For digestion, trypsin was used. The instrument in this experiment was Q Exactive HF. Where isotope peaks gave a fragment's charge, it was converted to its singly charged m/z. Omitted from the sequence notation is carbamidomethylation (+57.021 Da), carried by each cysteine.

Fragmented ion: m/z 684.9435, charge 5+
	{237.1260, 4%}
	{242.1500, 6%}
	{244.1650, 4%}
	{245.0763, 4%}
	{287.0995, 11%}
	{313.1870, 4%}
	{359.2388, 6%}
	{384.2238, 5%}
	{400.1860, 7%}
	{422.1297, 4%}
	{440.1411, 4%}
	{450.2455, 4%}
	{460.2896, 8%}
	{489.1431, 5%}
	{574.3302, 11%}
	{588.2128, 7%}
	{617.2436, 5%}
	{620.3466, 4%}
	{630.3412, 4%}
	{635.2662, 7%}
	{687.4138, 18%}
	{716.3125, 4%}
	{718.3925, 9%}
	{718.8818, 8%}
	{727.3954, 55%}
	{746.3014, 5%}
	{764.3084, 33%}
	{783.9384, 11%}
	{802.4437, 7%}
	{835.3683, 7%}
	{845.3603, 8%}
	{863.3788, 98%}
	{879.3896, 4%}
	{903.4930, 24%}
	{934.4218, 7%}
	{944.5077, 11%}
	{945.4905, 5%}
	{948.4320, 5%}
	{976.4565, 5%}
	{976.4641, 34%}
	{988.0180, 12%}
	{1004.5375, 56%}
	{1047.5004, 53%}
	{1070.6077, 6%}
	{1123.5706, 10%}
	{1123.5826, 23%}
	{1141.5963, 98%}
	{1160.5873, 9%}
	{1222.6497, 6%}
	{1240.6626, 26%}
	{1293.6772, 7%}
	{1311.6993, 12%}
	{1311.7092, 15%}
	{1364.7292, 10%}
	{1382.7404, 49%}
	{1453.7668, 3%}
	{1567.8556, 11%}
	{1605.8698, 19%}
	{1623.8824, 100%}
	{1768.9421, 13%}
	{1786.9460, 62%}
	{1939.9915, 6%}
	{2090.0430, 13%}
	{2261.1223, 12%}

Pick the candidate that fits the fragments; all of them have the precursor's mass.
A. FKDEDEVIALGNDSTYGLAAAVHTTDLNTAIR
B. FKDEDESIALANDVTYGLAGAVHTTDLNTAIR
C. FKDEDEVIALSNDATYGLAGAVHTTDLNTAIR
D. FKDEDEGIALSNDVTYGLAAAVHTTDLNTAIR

Answer: A

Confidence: 99%
Peak labels:
359.2388: y3 +AIR
460.2896: y4 +T
574.3302: y5 +N
687.4138: y6 +L
802.4437: y7 +D
903.4930: y8 +T
1004.5375: y9 +T
1141.5963: y10 +H
1240.6626: y11 +V
1311.6993: y12 +A
1382.7404: y13 +A
1453.7668: y14 +A
727.3954: y14^2
783.9384: y15^2 +L
1623.8824: y16 +G
1786.9460: y17 +Y
944.5077: y18^2 +T
988.0180: y19^2 +S
2090.0430: y20 +D
2261.1223: y22 +GN
635.2662: b5
764.3084: b6 +E
863.3788: b7 +V
976.4641: b8 +I
1047.5004: b9 +A
1160.5873: b10 +L
1123.5826: y10-18
1222.6497: y11-18
1293.6772: y12-18
1364.7292: y13-18
718.3925: y14-18^2
718.8818: y14-17^2
1605.8698: y16-18
1768.9421: y17-18
746.3014: b6-18
845.3603: b7-18
242.1500: internal-ALG
245.0763: internal-DE
287.0995: internal-GND
313.1870: internal-GLAA
400.1860: internal-LGND
489.1431: internal-DEDE